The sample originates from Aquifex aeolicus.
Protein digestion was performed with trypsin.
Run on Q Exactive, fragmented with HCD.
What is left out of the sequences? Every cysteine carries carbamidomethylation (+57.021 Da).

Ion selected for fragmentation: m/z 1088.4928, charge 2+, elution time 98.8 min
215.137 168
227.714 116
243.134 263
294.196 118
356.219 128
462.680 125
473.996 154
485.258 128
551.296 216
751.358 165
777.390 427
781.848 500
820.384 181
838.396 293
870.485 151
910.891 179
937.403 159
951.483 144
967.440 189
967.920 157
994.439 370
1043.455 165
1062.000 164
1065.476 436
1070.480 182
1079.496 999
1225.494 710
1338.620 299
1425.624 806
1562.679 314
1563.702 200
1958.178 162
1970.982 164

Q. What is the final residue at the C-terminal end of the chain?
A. The residue is arginine (R).

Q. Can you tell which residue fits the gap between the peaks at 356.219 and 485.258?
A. Difference 129.039, in line with glutamate (E) (residue mass 129.043).

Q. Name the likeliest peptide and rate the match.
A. ELIEEHSLCAGCPESAAFR (0.99)

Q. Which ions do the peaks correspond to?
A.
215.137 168 a2
227.714 116 n/a
243.134 263 b2
294.196 118 n/a
356.219 128 b3
462.680 125 n/a
473.996 154 n/a
485.258 128 b4
551.296 216 y5
751.358 165 b6
777.390 427 y7
781.848 500 y14++
820.384 181 b7-H2O
838.396 293 b7
870.485 151 n/a
910.891 179 y16++
937.403 159 y8
951.483 144 b8
967.440 189 y17++
967.920 157 n/a
994.439 370 y9
1043.455 165 n/a
1062.000 164 n/a
1065.476 436 y10
1070.480 182 n/a
1079.496 999 precursor-H2O++
1225.494 710 y11
1338.620 299 n/a
1425.624 806 y13
1562.679 314 y14
1563.702 200 n/a
1958.178 162 n/a
1970.982 164 n/a